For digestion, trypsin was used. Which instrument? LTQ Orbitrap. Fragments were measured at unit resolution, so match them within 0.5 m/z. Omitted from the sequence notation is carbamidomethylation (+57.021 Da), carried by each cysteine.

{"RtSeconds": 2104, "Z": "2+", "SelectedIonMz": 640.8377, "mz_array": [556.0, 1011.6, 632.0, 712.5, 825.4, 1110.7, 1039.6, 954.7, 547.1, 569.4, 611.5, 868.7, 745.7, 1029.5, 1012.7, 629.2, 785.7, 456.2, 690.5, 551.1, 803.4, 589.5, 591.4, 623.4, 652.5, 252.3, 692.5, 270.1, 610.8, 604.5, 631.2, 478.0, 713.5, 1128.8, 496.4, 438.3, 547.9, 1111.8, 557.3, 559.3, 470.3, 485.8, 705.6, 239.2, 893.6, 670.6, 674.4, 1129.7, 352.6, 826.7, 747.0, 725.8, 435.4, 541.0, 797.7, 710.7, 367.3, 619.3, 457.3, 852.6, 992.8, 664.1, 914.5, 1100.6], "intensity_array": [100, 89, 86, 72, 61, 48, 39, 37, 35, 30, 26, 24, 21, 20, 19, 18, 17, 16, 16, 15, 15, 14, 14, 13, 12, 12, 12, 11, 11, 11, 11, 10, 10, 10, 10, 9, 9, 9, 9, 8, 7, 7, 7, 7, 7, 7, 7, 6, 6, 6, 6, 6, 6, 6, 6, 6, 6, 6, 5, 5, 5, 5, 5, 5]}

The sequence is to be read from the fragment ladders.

The precursor appears at m/z 640.8377 with charge 2+; its neutral mass is 1279.661 Da.

y ions in order from the C-terminus, measured from water plus a proton (19.018):
y 252.3: +233.3 = a stretch that the mass alone does not identify
y 367.3: +115.0 = D
y 496.4: +129.1 = E
y 611.5: +115.1 = D
y 712.5: +101.0 = T
y 825.4: +112.9 = L/I
y 954.7: +129.3 = E
y 1011.6: +56.9 = G
y 1110.7: +99.1 = V
Taking the last y ion from MH+ leaves 170.0 = maybe A + V, or G + L/I; order not shown

b series | from N-terminus | start H+ (1.007):
b 270.1: +269.1 = maybe L/I + R; order not shown
b 456.2: +186.1 = maybe W, or A + D, or E + G, or S + V; order not shown
b 569.4: +113.2 = L/I
b 670.6: +101.2 = T
b 785.7: +115.1 = D
b 914.5: +128.8 = E
b 1029.5: +115.0 = D
b 1128.8: +99.3 = V
What is left from the last b ion to MH+ less water: 133.9 = a stretch that the mass alone does not identify

Result: [170.0]VGELTDEDV[133.9], incomplete where a mass is shown. L stands for leucine or isoleucine, which have the same mass.

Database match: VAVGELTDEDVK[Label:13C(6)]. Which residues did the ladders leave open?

The gap of 170.0 is VA, calculated 170.106.
The gap of 133.9 is K[Label:13C(6)], calculated 134.115.
Total: 1279.660 Da calculated, 1279.661 Da from the precursor.

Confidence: 99%
Ions assigned:
- 252.3: y2
- 270.1: b3
- 367.3: y3
- 438.3: b5-H2O
- 456.2: b5
- 457.3: b5+i
- 478.0: y8^2
- 496.4: y4
- 547.1: y10-H2O^2
- 556.0: y10^2
- 569.4: b6
- 591.4: y11^2
- 611.5: y5
- 632.0: precursor-H2O^2
- 652.5: b7-H2O
- 670.6: b7
- 712.5: y6
- 713.5: y6+i
- 785.7: b8
- 825.4: y7
- 914.5: b9
- 954.7: y8
- 1011.6: y9
- 1012.7: y9+i
- 1029.5: b10
- 1100.6: a11
- 1110.7: y10
- 1111.8: y10+i
- 1128.8: b11
- 1129.7: b11+i